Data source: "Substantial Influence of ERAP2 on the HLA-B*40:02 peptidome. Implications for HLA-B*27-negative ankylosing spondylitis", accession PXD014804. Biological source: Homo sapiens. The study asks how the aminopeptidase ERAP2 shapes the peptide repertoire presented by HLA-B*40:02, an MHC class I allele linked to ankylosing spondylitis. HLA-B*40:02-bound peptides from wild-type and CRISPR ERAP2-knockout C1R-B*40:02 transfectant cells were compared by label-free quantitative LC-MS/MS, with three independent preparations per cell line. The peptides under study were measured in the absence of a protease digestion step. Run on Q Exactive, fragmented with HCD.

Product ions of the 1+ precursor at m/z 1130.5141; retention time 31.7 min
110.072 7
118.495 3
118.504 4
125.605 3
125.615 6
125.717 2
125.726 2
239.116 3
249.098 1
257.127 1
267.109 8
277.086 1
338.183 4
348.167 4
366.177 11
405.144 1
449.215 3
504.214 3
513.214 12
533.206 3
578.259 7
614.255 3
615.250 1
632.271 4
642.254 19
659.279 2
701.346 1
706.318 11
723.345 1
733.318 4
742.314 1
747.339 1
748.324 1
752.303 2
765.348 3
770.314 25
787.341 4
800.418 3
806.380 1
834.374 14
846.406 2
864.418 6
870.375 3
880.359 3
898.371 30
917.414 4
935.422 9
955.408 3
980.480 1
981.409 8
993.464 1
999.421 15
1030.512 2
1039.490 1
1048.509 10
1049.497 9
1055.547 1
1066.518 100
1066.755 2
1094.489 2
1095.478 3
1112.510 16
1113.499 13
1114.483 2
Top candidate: HEVM(+15.99)EQQTI - more likely than not, 70%; alternatively HEVM(+15.99)EQQTL - less likely, 30%
Measured neutral mass: 1129.507 Da
Fragment ions for the first candidate: y(6) 765.35; y(7) +V 864.42; y(8) +E 993.46; b(2) +HE 267.11; b(3) +V 366.18; b(4) +M(+15.99) 513.21; b(5) +E 642.25; b(6) +Q 770.31; b(7) +Q 898.37; b(8) +T 999.42; y(6)-CH4SO 701.35; y(6)-H2O 747.34; y(6)-NH3 748.32; y(7)-CH4SO 800.42; y(7)-H2O 846.41; b(4)-CH4SO 449.22; b(5)-CH4SO 578.26; b(6)-CH4SO 706.32; b(6)-H2O 752.30; b(7)-CH4SO 834.37; b(7)-H2O 880.36; b(8)-CH4SO 935.42; b(8)-H2O 981.41; a(2) 239.12; a(3) 338.18; a(7) 870.38; prec-CH4SO 1066.52; prec-H2O 1112.51; prec-NH3 1113.50; internal QQ 257.13; internal M(+15.99)E 277.09; internal M(+15.99)EQ 405.14; internal VM(+15.99)EQ 504.21; internal M(+15.99)EQQ 533.21; imm. H 110.07